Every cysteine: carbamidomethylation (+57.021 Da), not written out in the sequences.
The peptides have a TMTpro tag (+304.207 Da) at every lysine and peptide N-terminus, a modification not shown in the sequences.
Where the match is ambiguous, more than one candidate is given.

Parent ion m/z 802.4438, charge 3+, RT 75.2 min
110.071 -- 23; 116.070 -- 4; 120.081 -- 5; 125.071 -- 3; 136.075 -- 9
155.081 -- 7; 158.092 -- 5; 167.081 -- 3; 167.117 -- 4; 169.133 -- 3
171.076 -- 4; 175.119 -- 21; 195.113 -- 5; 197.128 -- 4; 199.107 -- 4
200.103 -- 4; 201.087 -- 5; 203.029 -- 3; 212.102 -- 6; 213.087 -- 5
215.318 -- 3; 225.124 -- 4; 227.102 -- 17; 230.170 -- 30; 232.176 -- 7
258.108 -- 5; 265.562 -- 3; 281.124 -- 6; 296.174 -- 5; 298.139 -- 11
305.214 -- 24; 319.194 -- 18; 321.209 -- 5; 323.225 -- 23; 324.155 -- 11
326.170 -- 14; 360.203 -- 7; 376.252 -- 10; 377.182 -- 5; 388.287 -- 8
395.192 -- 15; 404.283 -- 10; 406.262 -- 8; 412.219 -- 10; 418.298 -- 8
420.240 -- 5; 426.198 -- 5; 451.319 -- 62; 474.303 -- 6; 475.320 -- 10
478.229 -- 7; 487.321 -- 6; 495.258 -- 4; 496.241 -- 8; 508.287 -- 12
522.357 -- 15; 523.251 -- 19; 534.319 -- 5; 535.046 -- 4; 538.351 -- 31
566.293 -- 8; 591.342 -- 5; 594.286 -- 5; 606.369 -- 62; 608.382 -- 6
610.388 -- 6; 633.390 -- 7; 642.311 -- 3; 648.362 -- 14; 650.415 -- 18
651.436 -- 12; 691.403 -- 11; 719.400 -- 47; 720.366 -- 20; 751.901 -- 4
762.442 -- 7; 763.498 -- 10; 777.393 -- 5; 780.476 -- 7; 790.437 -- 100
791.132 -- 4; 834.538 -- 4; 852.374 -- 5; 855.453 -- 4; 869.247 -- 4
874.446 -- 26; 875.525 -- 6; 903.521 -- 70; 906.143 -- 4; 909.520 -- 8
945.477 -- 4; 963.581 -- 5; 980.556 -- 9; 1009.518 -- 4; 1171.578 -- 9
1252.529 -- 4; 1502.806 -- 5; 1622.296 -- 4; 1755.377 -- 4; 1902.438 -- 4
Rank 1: TQGGAALPPEAQAEELSK - firm
Mods: only the fixed ones
Elemental formula: C92[13C]14H175N23[15N]4O35
Monoisotopic mass: 2404.3095 Da
Explained intensity: 44%
Taxon: Mus musculus
Measured neutral mass: 2404.310 Da
Order taken from the database: P8-Q12
Marked peaks: y1+ = 451.319, y2+ = 538.351, y3+ = 651.436, y4+ = 780.476, y5+ = 909.520, y6+ = 980.556, y11+ = 1502.806, y11++ = 751.901, b1+ = 406.262, b2+ = 534.319, b3+ = 591.342, b4+ = 648.362, b5+ = 719.400, b6+ = 790.437, b7+ = 903.521, a5+ = 691.403, a6+ = 762.442, a7+ = 875.525, internal GAA = 200.103, internal PEA = 298.139, internal PPE = 324.155, internal PPEA = 395.192, internal PEAQ = 426.198, internal PPEAQ = 523.251, internal PPEAQA = 594.286, intact tag = 305.214

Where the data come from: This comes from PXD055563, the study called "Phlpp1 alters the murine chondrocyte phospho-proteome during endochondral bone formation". The sample was obtained from Mus musculus. Conditions of this sample: material: chondrocytes; extract: total protein (unenriched); fraction: 06. For digestion, trypsin was used. The measurements were made on Orbitrap Fusion Lumos.